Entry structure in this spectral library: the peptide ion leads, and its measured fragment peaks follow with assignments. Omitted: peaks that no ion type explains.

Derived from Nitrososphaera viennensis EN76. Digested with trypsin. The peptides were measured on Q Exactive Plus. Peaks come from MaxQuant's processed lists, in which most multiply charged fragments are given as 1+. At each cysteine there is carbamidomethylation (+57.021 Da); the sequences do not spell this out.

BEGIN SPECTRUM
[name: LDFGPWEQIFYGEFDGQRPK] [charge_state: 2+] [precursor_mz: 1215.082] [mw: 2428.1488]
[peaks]
1343.6357(100) "y11"
585.3463(70) "y5"
2429.1672(68) "parent"
1196.5699(58) "y10"
1584.7848(57) "y13"
1033.5046(53) "y9"
1456.7231(44) "y12"
1713.8226(26) "y14"
2201.0562(23) "y18"
847.4393(18) "y7"
973.4381(13) "b8"
541.2389(12) "PWEQ internal"
700.3771(11) "y6"
244.1653(10) "y2"
256.1438(9) "PW-CO internal"
413.1816(9) "PWE internal"
284.1392(7) "PW internal"
1068.5095(6) "b9-H2O"
1101.0201(6) "y18++"
1567.7721(6) "y13-NH3"
716.3388(4) "b6"
1018.9875(4) "y17-NH3++"
258.1089(3) "EQ internal"
1899.8835(3) "y15"
488.2296(3) "FGPW internal"
845.3719(3) "b7"
470.2010(3) "GPWE internal"
END SPECTRUM
Posterior probability: 99%